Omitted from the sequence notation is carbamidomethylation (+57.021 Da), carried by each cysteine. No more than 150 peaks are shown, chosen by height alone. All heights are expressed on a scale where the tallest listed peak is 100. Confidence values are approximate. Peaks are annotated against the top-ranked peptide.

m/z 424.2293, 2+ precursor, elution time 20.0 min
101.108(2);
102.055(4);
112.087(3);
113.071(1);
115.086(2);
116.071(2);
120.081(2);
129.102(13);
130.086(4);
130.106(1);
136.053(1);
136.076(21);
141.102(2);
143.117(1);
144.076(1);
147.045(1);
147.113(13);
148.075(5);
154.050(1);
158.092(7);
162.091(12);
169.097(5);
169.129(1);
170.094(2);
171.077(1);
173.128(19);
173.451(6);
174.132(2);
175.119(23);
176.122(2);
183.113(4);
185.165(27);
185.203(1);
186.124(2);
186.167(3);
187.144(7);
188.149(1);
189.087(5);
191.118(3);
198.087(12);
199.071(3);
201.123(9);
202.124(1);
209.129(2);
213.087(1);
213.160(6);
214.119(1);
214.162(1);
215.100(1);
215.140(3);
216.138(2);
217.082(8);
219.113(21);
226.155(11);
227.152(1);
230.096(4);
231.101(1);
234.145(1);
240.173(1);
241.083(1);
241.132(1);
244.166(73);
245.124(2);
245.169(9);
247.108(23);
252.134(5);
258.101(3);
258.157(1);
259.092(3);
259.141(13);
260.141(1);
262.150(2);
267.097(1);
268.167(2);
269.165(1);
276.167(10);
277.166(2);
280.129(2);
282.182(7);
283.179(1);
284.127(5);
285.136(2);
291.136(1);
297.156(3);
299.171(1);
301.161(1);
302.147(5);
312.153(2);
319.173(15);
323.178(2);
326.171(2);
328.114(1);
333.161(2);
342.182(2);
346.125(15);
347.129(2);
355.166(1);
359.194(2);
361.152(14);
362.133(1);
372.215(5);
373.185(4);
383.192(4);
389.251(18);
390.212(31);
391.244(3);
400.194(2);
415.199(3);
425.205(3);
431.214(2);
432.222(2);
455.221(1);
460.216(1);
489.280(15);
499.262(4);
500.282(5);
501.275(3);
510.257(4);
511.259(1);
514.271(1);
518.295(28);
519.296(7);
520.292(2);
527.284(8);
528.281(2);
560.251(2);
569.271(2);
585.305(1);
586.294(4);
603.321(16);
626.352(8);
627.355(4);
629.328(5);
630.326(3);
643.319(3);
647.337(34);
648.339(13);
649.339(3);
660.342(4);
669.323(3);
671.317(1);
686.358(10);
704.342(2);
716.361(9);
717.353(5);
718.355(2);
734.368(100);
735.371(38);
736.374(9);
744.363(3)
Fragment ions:
| m/z | ion |
|---|---|
| 175.12 | y1 +R |
| 276.17 | y2 +T |
| 389.25 | y3 +I |
| 518.30 | y4 +E |
| 647.34 | y5 +E |
| 734.37 | y6 +S |
| 201.12 | b2 +IS |
| 158.09 | y1-NH3 |
| 258.16 | y2-H2O |
| 259.14 | y2-NH3 |
| 500.28 | y4-H2O |
| 629.33 | y5-H2O |
| 716.36 | y6-H2O |
| 183.11 | b2-H2O |
| 312.15 | b3-H2O |
| 173.13 | a2 |
| 328.11 | int(SEE-H2O) |
| 346.13 | int(SEE) |
| 102.06 | immonium E |
| 112.09 | immonium R-NH3 |
| 174.13 | a2 isotope |
| 176.12 | y1 isotope |
| 202.12 | b2 isotope |
| 347.13 | int(SEE) isotope |
| 519.30 | y4 isotope |
| 630.33 | y5-H2O isotope |
| 648.34 | y5 isotope |
| 649.34 | y5 2nd isotope |
| 735.37 | y6 isotope |
| 736.37 | y6 2nd isotope |
Putative IDs:
  ISEEITR [0.99]
Elemental formula: C35H62N10O14
Calculated mass: 846.4447 Da
Precursor mass error: -0.8 ppm
Matched intensity: 39%
Bonds covered: 6 of 6
Organism: Fusobacterium nucleatum
Stretches of unproven order: none

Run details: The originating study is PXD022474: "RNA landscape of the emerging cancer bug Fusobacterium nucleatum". Origin (species): Fusobacterium nucleatum subsp. nucleatum ATCC 23726. Experimental condition: strain: ATCC 23726. Protease used: trypsin. Acquired on Orbitrap Fusion with HCD.